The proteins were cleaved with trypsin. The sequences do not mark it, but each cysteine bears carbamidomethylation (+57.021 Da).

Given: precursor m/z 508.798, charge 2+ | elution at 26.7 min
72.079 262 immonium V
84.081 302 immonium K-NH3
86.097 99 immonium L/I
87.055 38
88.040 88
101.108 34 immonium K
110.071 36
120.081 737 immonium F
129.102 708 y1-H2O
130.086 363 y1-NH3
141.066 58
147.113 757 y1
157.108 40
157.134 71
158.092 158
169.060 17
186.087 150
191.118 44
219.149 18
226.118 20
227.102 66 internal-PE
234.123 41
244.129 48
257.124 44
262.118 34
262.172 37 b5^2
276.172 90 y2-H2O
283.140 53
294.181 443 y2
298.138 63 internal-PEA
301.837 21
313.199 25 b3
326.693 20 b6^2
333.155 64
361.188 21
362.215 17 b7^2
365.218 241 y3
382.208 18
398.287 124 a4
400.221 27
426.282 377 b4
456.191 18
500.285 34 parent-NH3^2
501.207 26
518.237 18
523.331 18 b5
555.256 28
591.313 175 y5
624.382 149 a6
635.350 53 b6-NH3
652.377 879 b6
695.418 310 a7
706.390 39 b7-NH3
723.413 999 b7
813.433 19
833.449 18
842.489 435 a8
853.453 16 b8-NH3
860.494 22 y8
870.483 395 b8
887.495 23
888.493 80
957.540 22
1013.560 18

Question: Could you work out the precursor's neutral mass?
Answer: A neutral mass of 1015.581 Da follows from (m/z − 1.00728) × 2.

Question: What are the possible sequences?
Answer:
  RGVIPEAFK (0.99)

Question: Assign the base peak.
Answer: What appears at m/z 723.413 is b7, namely the first 7 residues (RGVIPEA), charge 1+.

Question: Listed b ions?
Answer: b3, b4, b5, b6, b7 and b8.

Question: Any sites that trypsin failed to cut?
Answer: 1 found, after R1.

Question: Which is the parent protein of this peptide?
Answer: Uncharacterized protein (SMACR_05521, A0A8S8ZW50), residues 257 to 265.